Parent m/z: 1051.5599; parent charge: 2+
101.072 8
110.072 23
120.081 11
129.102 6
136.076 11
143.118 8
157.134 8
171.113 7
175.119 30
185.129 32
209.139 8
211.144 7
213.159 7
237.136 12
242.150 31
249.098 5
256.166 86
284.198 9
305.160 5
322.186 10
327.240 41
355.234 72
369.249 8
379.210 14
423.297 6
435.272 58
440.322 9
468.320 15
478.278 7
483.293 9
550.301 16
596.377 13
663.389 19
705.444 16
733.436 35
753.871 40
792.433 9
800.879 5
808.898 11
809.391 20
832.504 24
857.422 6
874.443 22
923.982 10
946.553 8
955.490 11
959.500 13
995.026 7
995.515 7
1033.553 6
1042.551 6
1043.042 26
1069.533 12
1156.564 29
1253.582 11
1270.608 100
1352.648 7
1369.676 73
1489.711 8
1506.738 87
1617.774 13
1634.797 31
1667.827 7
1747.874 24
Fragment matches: 175.119 y1 | 322.186 y2 | 435.272 y3 | 550.301 y4 | 663.389 y5 | 792.433 y6 | 955.490 y7 | 1069.533 y8 | 1156.564 y9 | 1270.608 y10 | 1369.676 y11 | 1506.738 y12 | 753.871 y12 2+ | 1634.797 y13 | 1747.874 y14 | 874.443 y14 2+ | 923.982 y15 2+ | 959.500 y16 2+ | 185.129 b2 | 256.166 b3 | 355.234 b4 | 468.320 b5 | 596.377 b6 | 733.436 b7 | 832.504 b8 | 946.553 b9 | 1667.827 b15 | 305.160 y2-NH3 | 1253.582 y10-NH3 | 1352.648 y11-NH3 | 1489.711 y12-NH3 | 1617.774 y13-NH3 | 808.898 y13-H2O 2+ | 809.391 y13-NH3 2+ | 157.134 a2 | 327.240 a4 | 440.322 a5 | 705.444 a7 | 1042.551 parent-H2O 2+ | 1043.042 parent-NH3 2+ | 143.118 int. AV-CO | 171.113 int. AV | 209.139 int. HV-CO | 213.159 int. VL | 237.136 int. HV | 242.150 int. LQ | 284.198 int. AVL | 379.210 int. LQH | 478.278 int. VLQH | 101.072 Imm-Q | 110.072 Imm-H | 120.081 Imm-F | 136.076 Imm-Y
Peptide call: IAAVLQHVNSNYEIDLFR
How sure: 99%
Other possibilities: none
Modified residues: none
Elemental formula: C95H148N26O28
Error: +4.6 ppm
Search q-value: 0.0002

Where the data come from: Proteins were proteolysed with trypsin. Data acquired on Q Exactive.